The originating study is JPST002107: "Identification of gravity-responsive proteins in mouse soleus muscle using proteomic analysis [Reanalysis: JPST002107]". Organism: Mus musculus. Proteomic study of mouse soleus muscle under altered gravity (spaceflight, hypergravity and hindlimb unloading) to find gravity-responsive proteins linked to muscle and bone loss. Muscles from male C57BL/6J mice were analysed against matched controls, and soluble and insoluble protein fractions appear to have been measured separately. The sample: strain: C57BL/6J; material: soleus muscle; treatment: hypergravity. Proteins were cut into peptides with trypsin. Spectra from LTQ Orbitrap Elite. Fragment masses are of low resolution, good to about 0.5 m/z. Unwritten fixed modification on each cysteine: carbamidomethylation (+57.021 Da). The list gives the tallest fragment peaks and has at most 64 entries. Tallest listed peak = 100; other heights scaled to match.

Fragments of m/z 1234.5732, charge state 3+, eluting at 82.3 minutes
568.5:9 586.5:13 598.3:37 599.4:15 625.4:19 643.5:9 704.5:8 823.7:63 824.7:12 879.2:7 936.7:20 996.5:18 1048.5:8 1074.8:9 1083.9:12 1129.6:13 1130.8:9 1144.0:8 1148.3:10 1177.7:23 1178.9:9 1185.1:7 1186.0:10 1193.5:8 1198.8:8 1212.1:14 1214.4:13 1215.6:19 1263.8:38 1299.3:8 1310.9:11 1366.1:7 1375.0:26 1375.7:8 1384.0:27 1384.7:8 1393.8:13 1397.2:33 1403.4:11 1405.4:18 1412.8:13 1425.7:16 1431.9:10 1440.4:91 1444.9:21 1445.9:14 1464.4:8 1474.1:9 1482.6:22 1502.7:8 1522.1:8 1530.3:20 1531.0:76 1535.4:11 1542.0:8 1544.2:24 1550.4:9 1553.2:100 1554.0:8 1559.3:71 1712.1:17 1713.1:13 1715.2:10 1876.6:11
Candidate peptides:
1. TGDSGPAGPP[Oxidation]GPP[Oxidation]GPP[Oxidation]GPP[Oxidation]GPPSGGYDFSFLPQPPQEK [30%]
Annotation:
568.5 9 b7-H2O
586.5 13 b7
598.3 37 y5
599.4 15 y5 iso1
625.4 19 b8-H2O
643.5 9 b8
704.5 8 unassigned
823.7 63 y7
824.7 12 y7 iso1
879.2 7 unassigned
936.7 20 y8
996.5 18 y18++
1048.5 8 unassigned
1074.8 9 unassigned
1083.9 12 y9
1129.6 13 y21++
1130.8 9 unassigned
1144.0 8 unassigned
1148.3 10 unassigned
1177.7 23 b14
1178.9 9 unassigned
1185.1 7 unassigned
1186.0 10 unassigned
1193.5 8 b27++
1198.8 8 unassigned
1212.1 14 unassigned
1214.4 13 unassigned
1215.6 19 unassigned
1263.8 38 unassigned
1299.3 8 unassigned
1310.9 11 unassigned
1366.1 7 unassigned
1375.0 26 b30-H2O++
1375.7 8 unassigned
1384.0 27 b30++
1384.7 8 unassigned
1393.8 13 unassigned
1397.2 33 unassigned
1403.4 11 unassigned
1405.4 18 unassigned
1412.8 13 unassigned
1425.7 16 unassigned
1431.9 10 unassigned
1440.4 91 b31++
1444.9 21 b17
1445.9 14 b17 iso1
1464.4 8 unassigned
1474.1 9 unassigned
1482.6 22 unassigned
1502.7 8 unassigned
1522.1 8 unassigned
1530.3 20 y30++
1531.0 76 unassigned
1535.4 11 unassigned
1542.0 8 b18
1544.2 24 unassigned
1550.4 9 unassigned
1553.2 100 b33++
1554.0 8 unassigned
1559.3 71 unassigned
1712.1 17 b20
1713.1 13 b20 iso1
1715.2 10 y35++
1876.6 11 unassigned